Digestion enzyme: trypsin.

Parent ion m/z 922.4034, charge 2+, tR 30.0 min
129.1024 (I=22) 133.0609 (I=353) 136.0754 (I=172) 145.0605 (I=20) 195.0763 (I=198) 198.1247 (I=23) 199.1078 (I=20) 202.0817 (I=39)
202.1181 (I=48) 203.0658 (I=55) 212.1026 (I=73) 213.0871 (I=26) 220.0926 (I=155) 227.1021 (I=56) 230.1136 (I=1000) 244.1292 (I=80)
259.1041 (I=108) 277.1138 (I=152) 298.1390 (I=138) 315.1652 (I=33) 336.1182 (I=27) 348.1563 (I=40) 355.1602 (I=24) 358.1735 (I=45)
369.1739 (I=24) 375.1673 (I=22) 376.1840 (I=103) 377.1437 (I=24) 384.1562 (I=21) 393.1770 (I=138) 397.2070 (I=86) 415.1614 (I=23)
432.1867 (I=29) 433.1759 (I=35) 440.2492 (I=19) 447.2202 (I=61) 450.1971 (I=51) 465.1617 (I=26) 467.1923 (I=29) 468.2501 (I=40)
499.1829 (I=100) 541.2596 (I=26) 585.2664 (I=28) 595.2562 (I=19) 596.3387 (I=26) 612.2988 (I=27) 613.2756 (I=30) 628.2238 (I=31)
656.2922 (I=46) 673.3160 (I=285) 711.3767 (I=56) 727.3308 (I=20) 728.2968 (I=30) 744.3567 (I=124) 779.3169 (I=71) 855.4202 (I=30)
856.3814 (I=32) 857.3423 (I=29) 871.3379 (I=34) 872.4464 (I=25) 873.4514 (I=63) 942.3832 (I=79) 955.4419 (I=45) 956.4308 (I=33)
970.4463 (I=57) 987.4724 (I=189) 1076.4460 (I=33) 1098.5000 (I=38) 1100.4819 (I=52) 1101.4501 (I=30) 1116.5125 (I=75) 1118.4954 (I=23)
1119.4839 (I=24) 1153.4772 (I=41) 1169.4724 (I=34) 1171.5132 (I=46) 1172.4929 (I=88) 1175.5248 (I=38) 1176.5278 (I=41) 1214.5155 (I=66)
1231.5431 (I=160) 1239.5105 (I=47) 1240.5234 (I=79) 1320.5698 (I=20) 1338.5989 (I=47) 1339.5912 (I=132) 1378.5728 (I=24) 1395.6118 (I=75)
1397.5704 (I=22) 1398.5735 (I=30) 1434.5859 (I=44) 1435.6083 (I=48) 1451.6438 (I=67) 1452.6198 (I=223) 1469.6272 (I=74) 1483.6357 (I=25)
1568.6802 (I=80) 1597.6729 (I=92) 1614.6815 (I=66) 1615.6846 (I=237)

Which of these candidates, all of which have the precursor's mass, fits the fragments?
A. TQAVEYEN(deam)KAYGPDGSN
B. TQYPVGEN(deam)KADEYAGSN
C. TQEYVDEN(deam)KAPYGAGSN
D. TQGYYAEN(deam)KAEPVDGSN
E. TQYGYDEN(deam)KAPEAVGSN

Choice E, TQYGYDEN(deam)KAPEAVGSN. Matching b and y ions: 6 for A, 9 for B, 7 for C, 8 for D and 21 for E.

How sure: 99%
Interpreted peaks:
y1 133.06
Y immonium 136.08
int GS 145.06
int PE-28 199.11
y2-18 202.08
a2 202.12
y2-17 203.07
b2-18 212.10
b2-17 213.09
y2 220.09
int PE 227.10
b2 230.11
int N(deam)K 244.13
y3-18 259.10
y3 277.11
int APE 298.14
int N(deam)KA 315.17
int GYD 336.12
y4-18 358.17
int APEA 369.17
b3-18 375.17
y4 376.18
int YGY 384.16
b3 393.18
int PEAV 397.21
b4-18 432.19
b4-17 433.18
y5 447.22
b4 450.20
int GYDE 465.16
int YGYD 499.18
int PEAVGS 541.26
b5-18 595.26
y7-17 656.29
y7 673.32
y8-17 727.33
b6 728.30
y8 744.36
y9-17 855.42
b16^2 856.38
b7 857.34
y9 872.45
y10-17 970.45
y10 987.47
y11-18 1098.50
y11 1116.51
b10-18 1153.48
b10 1171.51
y12-17 1214.52
y12 1231.54
b12 1397.57
b12+i 1398.57
y14-17 1434.59
y14 1451.64
y15-17 1597.67
y15 1614.68